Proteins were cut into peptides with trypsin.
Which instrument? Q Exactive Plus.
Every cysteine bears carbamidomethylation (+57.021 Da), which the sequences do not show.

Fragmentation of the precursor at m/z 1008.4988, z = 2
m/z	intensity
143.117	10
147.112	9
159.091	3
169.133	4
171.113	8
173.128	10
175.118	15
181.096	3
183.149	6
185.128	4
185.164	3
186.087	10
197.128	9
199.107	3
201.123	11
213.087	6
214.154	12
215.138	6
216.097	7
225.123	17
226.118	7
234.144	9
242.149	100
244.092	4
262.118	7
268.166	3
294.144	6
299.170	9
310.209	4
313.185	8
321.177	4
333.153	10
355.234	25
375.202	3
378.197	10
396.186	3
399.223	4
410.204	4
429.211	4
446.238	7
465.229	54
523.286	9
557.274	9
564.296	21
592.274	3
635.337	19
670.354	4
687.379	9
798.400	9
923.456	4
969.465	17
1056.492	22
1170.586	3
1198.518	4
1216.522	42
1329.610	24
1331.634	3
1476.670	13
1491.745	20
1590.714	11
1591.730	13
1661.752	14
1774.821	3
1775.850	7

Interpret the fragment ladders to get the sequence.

Since the precursor at m/z 1008.4988 has charge 2+, its neutral mass is 2014.983 Da.

The y series is read from the C-terminus and starts from water plus a proton (19.018):
y1 147.112: +128.094 = K
y2 234.144: +87.032 = S
y3 321.177: +87.033 = S
y4 378.197: +57.020 = G
y5 465.229: +87.032 = S
y6 564.296: +99.067 = V
y7 635.337: +71.041 = A
y8 798.400: +163.063 = Y
y10 969.465: +171.065 = a mass that would fit G + N
y11 1056.492: +87.027 = S
y12 1216.522: +160.030 = C(+57.02)
y13 1329.610: +113.088 = L/I
y14 1476.670: +147.060 = F
y15 1590.714: +114.044 = N
y16 1661.752: +71.038 = A
y17 1774.821: +113.069 = L/I
Spacing between the final y ion and MH+: 241.17 = a mass that would fit K + L/I

b series (read from the N-terminus; start 1.007, a proton):
b2 242.149: +241.142 = a mass that would fit L/I + Q
b3 355.234: +113.085 = L/I
b? 687.379: +332.145 = an open gap

Result: <gap 241.142>LANFLCS<gap 171.065>YAVSGSSK, incomplete where a mass is shown. L = Leu or Ile.

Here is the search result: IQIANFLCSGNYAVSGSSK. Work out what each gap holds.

- IQ: calculated 241.143, observed 241.142
- GN: calculated 171.064, observed 171.065
The whole peptide comes to 2014.978 Da, against 2014.983 measured.

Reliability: 0.99
Peak annotations: y1 +K 147.112; y2 +S 234.144; y3 +S 321.177; y4 +G 378.197; y5 +S 465.229; y6 +V 564.296; y7 +A 635.337; y8 +Y 798.400; y10 +GN 969.465; y11 +S 1056.492; y12 +C 1216.522; y13 +L 1329.610; y14 +F 1476.670; y15 +N 1590.714; y16 +A 1661.752; y17 +I 1774.821; b2 +IQ 242.149; b3 +I 355.234; b6 +ANF 687.379; y12-H2O 1198.518; b2-NH3 225.123; b5-NH3 523.286; b6-NH3 670.354; a2 214.154; int. AV-CO 143.117; int. AV 171.113; int. IA 185.128; int. AN 186.087; int. NF 262.118; int. IAN 299.170; int. QIA 313.185; int. ANF 333.153; int. NFL 375.202; int. IANF 446.238; y15 isotope 1591.730